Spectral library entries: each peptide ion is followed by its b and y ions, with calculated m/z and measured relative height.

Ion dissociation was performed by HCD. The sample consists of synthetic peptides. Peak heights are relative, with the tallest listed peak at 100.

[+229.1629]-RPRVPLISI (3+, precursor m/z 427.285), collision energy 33
132.102 23 y(1)
193.639 2 b(1)++
219.134 39 y(2)
320.216 4 b(3)++
369.750 4 b(4)++
386.271 2 b(1)
418.277 5 b(5)++
474.819 100 b(6)++
531.361 46 b(7)++
574.877 21 b(8)++
948.630 2 b(6)

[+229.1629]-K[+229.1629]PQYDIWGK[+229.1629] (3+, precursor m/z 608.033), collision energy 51
294.218 18 b(1)++
342.744 6 b(2)++
376.276 32 y(1)
406.773 17 b(3)++
433.297 100 y(2)
488.305 7 b(4)++
545.818 38 b(5)++
587.428 36 b(1)
619.377 34 y(3)
732.461 8 y(4)
812.539 2 b(3)
847.488 3 y(5)
1010.551 1 y(6)
1090.630 5 b(5)
1235.662 1 y(8)

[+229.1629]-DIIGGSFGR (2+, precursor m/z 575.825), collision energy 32
175.119 50 y(1)
232.140 6 y(2)
345.197 90 b(1)
379.209 6 y(3)
458.281 64 b(2)
466.241 5 y(4)
523.262 7 y(5)
571.365 62 b(3)
580.284 59 y(6)
628.387 20 b(4)
685.408 37 b(5)
693.368 60 y(7)
772.440 84 b(6)
806.452 100 y(8)
919.509 31 b(7)
976.530 38 b(8)

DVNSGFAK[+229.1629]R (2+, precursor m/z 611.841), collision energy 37
175.119 100 y(1)
215.103 25 b(2)
329.146 13 b(3)
404.256 13 y(5)++
447.772 17 y(6)++
473.199 9 b(5)
504.793 34 y(7)++
554.327 81 y(8)++
807.504 19 y(5)
894.536 25 y(6)
1008.579 30 y(7)

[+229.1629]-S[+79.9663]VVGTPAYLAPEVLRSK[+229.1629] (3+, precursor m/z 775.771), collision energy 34
310.208 2 y(3)++
366.750 2 y(4)++
376.276 11 y(1)
397.169 52 b(1)
416.284 32 y(5)++
463.308 15 y(2)
496.237 4 b(2)
529.332 54 y(7)++
564.851 27 y(8)++
595.305 28 b(3)
619.409 3 y(3)
621.393 15 y(9)++
652.327 8 b(4)
702.924 13 y(10)++
732.493 3 y(4)
738.443 8 y(11)++
753.375 12 b(5)
786.969 100 y(12)++
831.561 3 y(5)
837.493 15 y(13)++
866.004 49 y(14)++
915.538 29 y(15)++
921.464 15 b(7)
932.003 1 b(15)++
960.604 2 y(6)
965.072 21 y(16)++
975.519 1 b(16)++
1057.657 32 y(7)
1128.694 13 y(8)
1197.612 1 b(9)
1241.778 5 y(9)
1268.649 3 b(10)
1404.841 2 y(10)
1572.931 3 y(12)

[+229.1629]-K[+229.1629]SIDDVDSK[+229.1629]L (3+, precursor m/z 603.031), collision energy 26
294.218 5 b(1)++
337.734 5 b(2)++
394.276 16 b(3)++
451.789 75 b(4)++
489.360 4 y(2)
509.303 100 b(5)++
558.837 18 b(6)++
576.392 42 y(3)
616.350 67 b(7)++
659.866 3 b(8)++
691.419 15 y(4)
790.487 31 y(5)
905.514 21 y(6)
1020.541 8 y(7)
1231.693 2 b(7)

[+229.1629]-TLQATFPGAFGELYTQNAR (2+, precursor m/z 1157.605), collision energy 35
175.119 21 y(1)
246.156 5 y(2)
331.218 38 b(1)
360.199 5 y(3)
444.302 33 b(2)
488.258 6 y(4)
572.361 58 b(3)
589.305 6 y(5)
643.398 39 b(4)
744.445 57 b(5)
752.369 7 y(6)
865.453 21 y(7)
891.514 41 b(6)
994.495 3 y(8)
1045.588 5 b(8)
1051.517 10 y(9)
1116.625 11 b(9)
1198.585 11 y(10)
1263.693 8 b(10)
1269.622 7 y(11)
1326.644 13 y(12)
1423.696 100 y(13)
1449.758 6 b(12)
1562.842 5 b(13)
1570.765 27 y(14)
1671.812 22 y(15)
1742.850 19 y(16)
1870.908 11 y(17)
1983.992 8 y(18)

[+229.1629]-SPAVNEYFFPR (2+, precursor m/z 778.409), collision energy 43
175.119 42 y(1)
272.172 65 y(2)
317.202 100 b(1)
365.190 7 y(5)++
419.240 26 y(3)
485.292 74 b(3)
566.309 14 y(4)
584.361 57 b(4)
698.403 48 b(5)
729.372 45 y(5)
827.446 74 b(6)
858.414 7 y(6)
972.457 13 y(7)
990.509 17 b(7)
1071.526 9 y(8)
1137.578 5 b(8)
1142.563 8 y(9)
1239.616 22 y(10)

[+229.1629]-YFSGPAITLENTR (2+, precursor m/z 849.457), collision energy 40
175.119 100 y(1)
276.167 7 y(2)
390.210 17 y(3)
393.234 39 b(1)
519.252 4 y(4)
540.302 16 b(2)
627.334 10 b(3)
632.336 5 y(5)
684.355 16 b(4)
733.384 5 y(6)
781.408 2 b(5)
846.468 2 y(7)
852.445 21 b(6)
917.505 1 y(8)
965.529 5 b(7)
1014.558 11 y(9)
1066.577 3 b(8)
1071.579 5 y(10)
1158.611 6 y(11)
1305.680 6 y(12)
1523.794 4 b(12)

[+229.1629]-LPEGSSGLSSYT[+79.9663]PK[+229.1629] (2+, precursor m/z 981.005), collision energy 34
343.254 46 b(1)
376.276 18 y(1)
440.307 1 b(2)
473.328 100 y(2)
569.350 9 b(3)
626.371 2 b(4)
713.403 3 b(5)
800.435 3 b(6)
857.457 4 b(7)
970.541 5 b(8)
1057.573 3 b(9)
1144.605 4 b(10)

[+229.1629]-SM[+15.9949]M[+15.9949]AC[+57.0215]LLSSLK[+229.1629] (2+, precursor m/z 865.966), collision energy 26
317.202 17 b(1)
376.276 100 y(1)
464.238 9 b(2)
489.360 27 y(2)
576.392 36 y(3)
611.273 7 b(3)
663.424 56 y(4)
682.310 12 b(4)
776.508 31 y(5)
842.341 6 b(5)
889.592 21 y(6)
955.425 14 b(6)
1049.623 24 y(7)
1068.509 26 b(7)
1120.660 18 y(8)
1155.541 10 b(8)
1242.573 12 b(9)
1267.695 9 y(9)
1355.657 22 b(10)

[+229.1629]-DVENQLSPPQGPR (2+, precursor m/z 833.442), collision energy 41
175.119 10 y(1)
272.172 9 y(2)
329.193 14 y(3)
345.197 100 b(1)
444.266 28 b(2)
457.252 3 y(4)
554.305 9 y(5)
573.308 32 b(3)
651.357 40 y(6)
687.351 22 b(4)
738.389 16 y(7)
815.410 31 b(5)
851.473 9 y(8)
928.494 11 b(6)
979.532 5 y(9)
1015.526 8 b(7)
1093.575 10 y(10)
1222.617 6 y(11)
1321.686 10 y(12)

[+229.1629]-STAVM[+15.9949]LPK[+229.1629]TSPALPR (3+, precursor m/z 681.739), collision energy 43
175.119 49 y(1)
193.132 1 y(3)++
272.172 37 y(2)
317.202 38 b(1)
385.256 9 y(3)
418.250 46 b(2)
489.287 100 b(3)
549.845 2 y(8)++
553.346 30 y(5)
588.355 76 b(4)
598.372 19 y(9)++
640.378 24 y(6)
654.914 3 y(10)++
702.420 2 b(9)++
735.391 8 b(5)
741.425 16 y(7)
813.484 2 y(13)++
848.475 3 b(6)
1098.683 3 y(8)
1195.736 17 y(9)
1308.820 4 y(10)

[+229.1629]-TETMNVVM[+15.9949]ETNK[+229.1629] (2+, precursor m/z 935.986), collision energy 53
331.218 65 b(1)
376.276 22 y(1)
460.260 100 b(2)
490.319 27 y(2)
561.308 74 b(3)
591.366 7 y(3)
692.349 30 b(4)
720.409 2 y(4)
806.392 39 b(5)
905.460 6 b(6)